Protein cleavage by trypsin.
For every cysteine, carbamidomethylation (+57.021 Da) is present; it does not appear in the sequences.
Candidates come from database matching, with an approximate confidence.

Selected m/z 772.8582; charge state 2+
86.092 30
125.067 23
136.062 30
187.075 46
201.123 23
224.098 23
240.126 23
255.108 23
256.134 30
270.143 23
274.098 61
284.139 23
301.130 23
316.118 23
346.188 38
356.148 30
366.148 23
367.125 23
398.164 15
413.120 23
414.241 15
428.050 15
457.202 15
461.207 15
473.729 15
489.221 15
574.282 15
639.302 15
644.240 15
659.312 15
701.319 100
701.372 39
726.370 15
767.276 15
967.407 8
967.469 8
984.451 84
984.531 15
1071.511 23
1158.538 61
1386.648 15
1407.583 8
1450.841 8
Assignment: TGDLSSPWPEEGNR [0.99]
Molecular formula: C65H97N19O25
Calculated mass: 1543.6903 Da
Precursor neutral mass: 1543.702 Da
Stretches of unproven order: T1-G2, P7-W8, P9-E11, G12-R14
Assignments:
- 701.319: y6
- 984.451: y8
- 274.098: b3
- 1158.538: y10
- 346.188: y3
- 356.148: internal PEE
- 316.118: internal EEG
- 1071.511: y9
- 457.202: y4-18
- 1386.648: y12
- 967.407: y8-17